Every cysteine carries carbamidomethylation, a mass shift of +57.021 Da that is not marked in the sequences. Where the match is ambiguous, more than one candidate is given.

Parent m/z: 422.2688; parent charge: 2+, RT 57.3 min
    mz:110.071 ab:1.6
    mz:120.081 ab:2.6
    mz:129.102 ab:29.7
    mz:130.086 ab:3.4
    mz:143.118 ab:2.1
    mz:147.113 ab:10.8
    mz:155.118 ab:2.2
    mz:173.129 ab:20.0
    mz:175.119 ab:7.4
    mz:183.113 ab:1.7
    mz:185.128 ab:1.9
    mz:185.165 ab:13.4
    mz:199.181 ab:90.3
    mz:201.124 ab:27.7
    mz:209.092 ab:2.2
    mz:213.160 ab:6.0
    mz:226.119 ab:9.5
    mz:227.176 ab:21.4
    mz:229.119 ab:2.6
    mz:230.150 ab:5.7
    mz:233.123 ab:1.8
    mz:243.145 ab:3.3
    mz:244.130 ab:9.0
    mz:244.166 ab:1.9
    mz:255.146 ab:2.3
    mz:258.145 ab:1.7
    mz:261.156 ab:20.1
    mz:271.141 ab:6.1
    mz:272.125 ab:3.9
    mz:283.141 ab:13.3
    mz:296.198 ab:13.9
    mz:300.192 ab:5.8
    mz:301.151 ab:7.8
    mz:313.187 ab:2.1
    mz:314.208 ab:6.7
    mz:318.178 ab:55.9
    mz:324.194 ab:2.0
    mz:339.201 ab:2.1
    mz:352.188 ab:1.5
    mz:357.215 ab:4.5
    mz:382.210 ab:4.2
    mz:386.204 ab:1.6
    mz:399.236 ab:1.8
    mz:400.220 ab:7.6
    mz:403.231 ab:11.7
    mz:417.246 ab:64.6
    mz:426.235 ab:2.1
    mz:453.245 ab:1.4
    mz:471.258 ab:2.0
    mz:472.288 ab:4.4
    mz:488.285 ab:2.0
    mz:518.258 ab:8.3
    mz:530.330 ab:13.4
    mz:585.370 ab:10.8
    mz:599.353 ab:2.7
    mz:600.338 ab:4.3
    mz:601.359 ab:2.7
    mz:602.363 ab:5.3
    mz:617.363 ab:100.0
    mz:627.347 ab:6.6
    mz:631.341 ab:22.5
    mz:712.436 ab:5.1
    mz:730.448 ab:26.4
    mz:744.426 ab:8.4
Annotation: y1-H2O = 129.102, y1-NH3 = 130.086, y1 = 147.113, LS-CO internal = 173.129, LS-H2O internal = 183.113, IV-CO internal = 185.165, a2 = 199.181, LS internal = 201.124, IV internal = 213.160, b2 = 227.176, y2-H2O = 243.145, y2-NH3 = 244.130, y2 = 261.156, VGN internal = 271.141, b3-H2O = 296.198, SIV internal = 300.192, y3-NH3 = 301.151, b3 = 314.208, y3 = 318.178, y7-NH3++ = 357.215, y4-H2O = 399.236, y4-NH3 = 400.220, y4 = 417.246, y5 = 530.330, y6-H2O = 599.353, y6-NH3 = 600.338, y6 = 617.363, y7-H2O = 712.436, y7 = 730.448
Ranking: {"LLSIVGNK": "98%"}
Formula: C38H70N10O11 | Monoisotopic mass: 842.5226 Da | Precursor mass error: +0.6 ppm | Share of listed intensity explained: 78% | Backbone bonds with an ion: 7 of 7 | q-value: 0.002 | Stretches of unproven order: none

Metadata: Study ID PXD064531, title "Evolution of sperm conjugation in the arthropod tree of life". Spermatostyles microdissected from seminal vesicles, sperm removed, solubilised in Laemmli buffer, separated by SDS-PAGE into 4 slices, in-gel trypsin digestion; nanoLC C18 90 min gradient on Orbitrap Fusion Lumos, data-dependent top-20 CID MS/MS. Sample conditions: organism: Cuerna striata; material: spermatostyles (pooled from several males); extract: SDS-PAGE gel slice, in-gel tryptic digest; fraction: gel slice 3. Digested with trypsin. Spectra from Orbitrap Fusion Lumos.